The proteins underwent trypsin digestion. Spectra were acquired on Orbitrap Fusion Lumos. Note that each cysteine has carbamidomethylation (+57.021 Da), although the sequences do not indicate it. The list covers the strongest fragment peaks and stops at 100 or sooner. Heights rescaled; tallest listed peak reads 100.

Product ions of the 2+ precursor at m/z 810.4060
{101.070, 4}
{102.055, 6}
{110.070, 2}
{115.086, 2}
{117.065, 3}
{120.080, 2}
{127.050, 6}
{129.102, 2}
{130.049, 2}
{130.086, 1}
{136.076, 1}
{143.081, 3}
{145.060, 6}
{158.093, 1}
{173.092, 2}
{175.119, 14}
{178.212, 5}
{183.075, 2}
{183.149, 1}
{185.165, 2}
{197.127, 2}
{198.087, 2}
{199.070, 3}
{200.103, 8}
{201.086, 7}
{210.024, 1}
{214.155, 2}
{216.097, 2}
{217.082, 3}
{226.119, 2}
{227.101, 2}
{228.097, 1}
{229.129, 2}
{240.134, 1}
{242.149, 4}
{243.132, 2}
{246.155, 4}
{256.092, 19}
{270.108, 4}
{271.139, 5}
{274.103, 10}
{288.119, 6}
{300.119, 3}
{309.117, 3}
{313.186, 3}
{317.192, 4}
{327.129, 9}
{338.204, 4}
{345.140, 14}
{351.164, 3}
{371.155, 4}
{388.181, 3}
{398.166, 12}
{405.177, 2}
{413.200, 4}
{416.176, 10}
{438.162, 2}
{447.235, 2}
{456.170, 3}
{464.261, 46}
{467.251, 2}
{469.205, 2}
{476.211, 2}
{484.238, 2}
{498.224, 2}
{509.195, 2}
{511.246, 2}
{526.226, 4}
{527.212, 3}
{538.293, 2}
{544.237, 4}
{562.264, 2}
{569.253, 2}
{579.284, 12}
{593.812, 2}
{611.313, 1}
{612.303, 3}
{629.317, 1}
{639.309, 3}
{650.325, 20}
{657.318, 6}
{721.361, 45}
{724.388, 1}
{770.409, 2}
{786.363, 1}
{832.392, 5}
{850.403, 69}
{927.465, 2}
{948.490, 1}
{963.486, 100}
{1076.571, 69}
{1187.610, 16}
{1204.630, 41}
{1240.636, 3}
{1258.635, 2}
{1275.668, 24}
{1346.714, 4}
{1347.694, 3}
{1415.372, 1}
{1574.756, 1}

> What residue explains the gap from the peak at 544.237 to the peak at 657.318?
A difference of 113.081 is observed; it matches leucine or isoleucine (L/I), residue mass 113.084.

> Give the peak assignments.
175.119 y1 +R; 246.155 y2 +A; 317.192 y3 +A; 464.261 y4 +F; 579.284 y5 +D; 650.325 y6 +A; 721.361 y7 +A; 850.403 y8 +E; 963.486 y9 +L; 1076.571 y10 +L; 1204.630 y11 +Q; 1275.668 y12 +A; 1346.714 y13 +A; 145.060 b2 +GS; 274.103 b3 +E; 345.140 b4 +A; 416.176 b5 +A; 544.237 b6 +Q; 657.318 b7 +L; 770.409 b8 +L; 158.093 y1-NH3; 229.129 y2-NH3; 447.235 y4-NH3; 562.264 y5-NH3; 832.392 y8-H2O; 1187.610 y11-NH3; 593.812 y11-H2O^2; 1258.635 y12-NH3; 127.050 b2-H2O; 256.092 b3-H2O; 327.129 b4-H2O; 398.166 b5-H2O; 526.226 b6-H2O; 527.212 b6-NH3; 639.309 b7-H2O; 117.065 a2; 388.181 a5; 115.086 int AA-CO; 143.081 int AA; 173.092 int EA-CO; 183.075 int EA-H2O; 199.070 int SE-H2O; 200.103 int AQ; 201.086 int EA; 214.155 int QL-CO; 217.082 int SE; 242.149 int QL; 243.132 int LE; 270.108 int SEA-H2O; 271.139 int AAQ; 288.119 int SEA; 313.186 int AQL; 405.177 int AADF; 101.070 immonium Q; 102.055 immonium E; 120.080 immonium F

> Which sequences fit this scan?
GSEAAQLLEAADFAAR - confident

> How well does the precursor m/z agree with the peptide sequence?
We calculate m/z 810.4048, so the error is +1.4 ppm.

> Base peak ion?
At m/z 963.486 the ion is y9, which denotes the last 9 residues (LEAADFAAR), charge 1+.

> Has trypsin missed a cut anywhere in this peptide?
No, none.